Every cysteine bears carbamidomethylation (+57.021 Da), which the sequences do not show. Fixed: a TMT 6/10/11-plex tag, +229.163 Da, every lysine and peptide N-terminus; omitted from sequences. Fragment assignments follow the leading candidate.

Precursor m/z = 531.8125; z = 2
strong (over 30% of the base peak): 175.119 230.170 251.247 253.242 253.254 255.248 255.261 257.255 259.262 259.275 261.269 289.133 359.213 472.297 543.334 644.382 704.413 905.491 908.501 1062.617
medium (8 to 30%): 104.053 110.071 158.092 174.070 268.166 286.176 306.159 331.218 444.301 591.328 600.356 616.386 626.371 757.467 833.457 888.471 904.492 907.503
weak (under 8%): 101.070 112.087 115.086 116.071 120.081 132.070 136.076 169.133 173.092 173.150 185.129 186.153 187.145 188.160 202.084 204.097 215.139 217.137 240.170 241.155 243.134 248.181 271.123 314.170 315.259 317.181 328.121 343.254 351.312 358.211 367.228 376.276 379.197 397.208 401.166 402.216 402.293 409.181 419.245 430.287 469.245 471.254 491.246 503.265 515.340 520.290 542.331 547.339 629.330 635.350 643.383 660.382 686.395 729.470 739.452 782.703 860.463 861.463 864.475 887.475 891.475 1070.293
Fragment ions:
m/z 175.119: y1
m/z 306.159: y2
m/z 419.245: y3
m/z 520.290: y4
m/z 591.328: y5
m/z 704.413: y6
m/z 359.213: b1
m/z 472.297: b2
m/z 543.334: b3
m/z 644.382: b4
m/z 757.467: b5
m/z 158.092: y1-NH3
m/z 289.133: y2-NH3
m/z 402.216: y3-NH3
m/z 503.265: y4-NH3
m/z 686.395: y6-H2O
m/z 626.371: b4-H2O
m/z 739.452: b5-H2O
m/z 331.218: a1
m/z 444.301: a2
m/z 515.340: a3
m/z 616.386: a4
m/z 729.470: a5
m/z 1062.617: p
m/z 268.166: int(LAT-H2O)
m/z 286.176: int(LAT)
m/z 104.053: imm M
m/z 112.087: imm R-NH3
m/z 230.170: intact tag
Proposed peptide: ELATIMR (0.99)
Modifications: only the fixed ones
Chemical formula: C43[13C]4H84N11[15N]O13S
Monoisotopic mass: 1061.6106 Da
Error: -0.1 ppm
Bond coverage: 6 of 6
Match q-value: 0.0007
Measured neutral mass: 1061.610 Da

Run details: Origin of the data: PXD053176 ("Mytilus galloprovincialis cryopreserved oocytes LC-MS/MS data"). Organism: Mytilus galloprovincialis. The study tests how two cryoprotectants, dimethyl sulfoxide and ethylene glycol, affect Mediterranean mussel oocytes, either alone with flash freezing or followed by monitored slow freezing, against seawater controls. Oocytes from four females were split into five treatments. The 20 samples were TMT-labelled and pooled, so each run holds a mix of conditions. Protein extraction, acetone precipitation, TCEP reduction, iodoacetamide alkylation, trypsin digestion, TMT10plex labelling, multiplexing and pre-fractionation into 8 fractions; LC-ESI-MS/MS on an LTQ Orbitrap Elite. Recorded for this sample: material: oocytes; multiplexed conditions: seawater control, DMSO 1.5 M, ethylene glycol 1.5 M, each cryoprotectant with flash freezing or monitored slow freezing; fraction: 4. The peptides come from proteins digested with trypsin. The data come from LTQ Orbitrap Elite.